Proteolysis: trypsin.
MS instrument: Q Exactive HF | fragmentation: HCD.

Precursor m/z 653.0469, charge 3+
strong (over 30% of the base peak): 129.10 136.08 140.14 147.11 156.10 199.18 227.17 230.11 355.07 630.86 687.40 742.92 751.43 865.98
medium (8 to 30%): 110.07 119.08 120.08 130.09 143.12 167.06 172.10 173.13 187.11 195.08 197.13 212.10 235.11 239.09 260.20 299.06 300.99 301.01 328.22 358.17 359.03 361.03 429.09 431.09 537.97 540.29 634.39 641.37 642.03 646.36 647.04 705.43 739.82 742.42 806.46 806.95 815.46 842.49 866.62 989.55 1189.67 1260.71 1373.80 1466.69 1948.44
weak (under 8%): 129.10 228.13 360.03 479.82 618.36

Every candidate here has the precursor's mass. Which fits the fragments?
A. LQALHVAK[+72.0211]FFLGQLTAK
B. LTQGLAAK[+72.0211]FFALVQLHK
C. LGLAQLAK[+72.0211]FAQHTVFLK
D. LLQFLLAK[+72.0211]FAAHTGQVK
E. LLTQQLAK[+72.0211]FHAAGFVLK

Candidate E. Count of matched b and y ions: 1 for A, 3 for B, 2 for C, 3 for D and 16 for E.

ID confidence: fairly confident
Peak annotations: 110.07 H immonium; 120.08 F immonium; 129.10 y1-H2O; 130.09 y1-NH3; 147.11 y1; 199.18 a2; 212.10 int TQ-H2O; 227.17 b2; 230.11 int TQ; 260.20 y2; 328.22 b3; 358.17 int TQQ; 630.86 y11 2+; 634.39 y6; 647.04 parent-H2O 3+; 687.40 y12 2+; 705.43 y7; 742.92 y13-NH3 2+; 751.43 y13 2+; 806.95 y14-NH3 2+; 815.46 y14 2+; 842.49 y8; 865.98 y15 2+; 989.55 y9; 1189.67 y10; 1260.71 y11; 1373.80 y12